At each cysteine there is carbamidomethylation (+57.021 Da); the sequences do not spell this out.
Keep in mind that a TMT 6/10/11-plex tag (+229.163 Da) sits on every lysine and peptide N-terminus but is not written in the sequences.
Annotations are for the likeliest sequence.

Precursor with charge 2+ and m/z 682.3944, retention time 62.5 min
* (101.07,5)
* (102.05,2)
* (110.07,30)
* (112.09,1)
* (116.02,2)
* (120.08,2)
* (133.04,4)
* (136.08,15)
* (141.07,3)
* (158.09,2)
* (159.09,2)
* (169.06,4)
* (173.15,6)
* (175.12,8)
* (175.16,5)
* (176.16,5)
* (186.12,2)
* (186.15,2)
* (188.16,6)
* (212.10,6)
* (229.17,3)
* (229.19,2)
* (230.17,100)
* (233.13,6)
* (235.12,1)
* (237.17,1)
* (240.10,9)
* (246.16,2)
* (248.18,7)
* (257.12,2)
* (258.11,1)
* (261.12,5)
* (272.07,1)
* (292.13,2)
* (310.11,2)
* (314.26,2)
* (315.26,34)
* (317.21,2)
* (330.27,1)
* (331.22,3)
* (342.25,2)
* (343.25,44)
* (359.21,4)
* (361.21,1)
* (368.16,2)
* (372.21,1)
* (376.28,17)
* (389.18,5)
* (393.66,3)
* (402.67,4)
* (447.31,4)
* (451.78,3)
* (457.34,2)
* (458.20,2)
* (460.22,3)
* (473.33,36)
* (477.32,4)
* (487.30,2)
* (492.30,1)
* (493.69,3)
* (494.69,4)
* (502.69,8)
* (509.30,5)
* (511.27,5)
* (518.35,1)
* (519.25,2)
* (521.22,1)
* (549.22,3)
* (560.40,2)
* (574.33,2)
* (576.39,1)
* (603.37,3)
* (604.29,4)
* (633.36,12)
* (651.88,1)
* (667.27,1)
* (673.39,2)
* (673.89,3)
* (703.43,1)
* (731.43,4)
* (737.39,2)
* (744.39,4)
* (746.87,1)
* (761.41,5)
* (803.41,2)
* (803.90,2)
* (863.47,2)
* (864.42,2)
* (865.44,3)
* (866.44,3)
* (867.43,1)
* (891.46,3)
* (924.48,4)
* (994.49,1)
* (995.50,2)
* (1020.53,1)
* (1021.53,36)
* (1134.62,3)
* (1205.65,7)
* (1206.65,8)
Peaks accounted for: 376.28 -> y1 +K, 473.33 -> y2 +P, 633.36 -> y3 +C, 761.41 -> y4 +Q, 924.48 -> y5 +Y, 1021.53 -> y6 +P, 511.27 -> y6^2, 343.25 -> b1 +L, 603.37 -> b3 +PY, 731.43 -> b4 +Q, 891.46 -> b5 +C, 744.39 -> y4-17, 315.26 -> a1, 703.43 -> a4, 863.47 -> a5, 673.39 -> precursor-18^2, 389.18 -> int(PYQ), 101.07 -> imm Q, 133.04 -> imm C(cam), 136.08 -> imm Y, 230.17 -> tag ion, 673.89 -> precursor-18^2 13C
Best match: LPYQCPK, probability 99%
Calculated mass: 1362.7735 Da
Error: +0.5 ppm
Bonds covered: 6 of 6
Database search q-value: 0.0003
From protein: Complement factor I (CFI, A0A3Q1MIF4)
Position in protein: 102-108

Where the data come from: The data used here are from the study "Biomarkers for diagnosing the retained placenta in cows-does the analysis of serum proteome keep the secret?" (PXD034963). The origin of the sample is Bos taurus. Conditions of this sample: material: serum; time: 12-24 h after calving; mixed groups: retained placenta and physiologic puerperium samples plus pooled internal standard. The peptides result from digestion with trypsin. Mass spectrometer used: Q Exactive.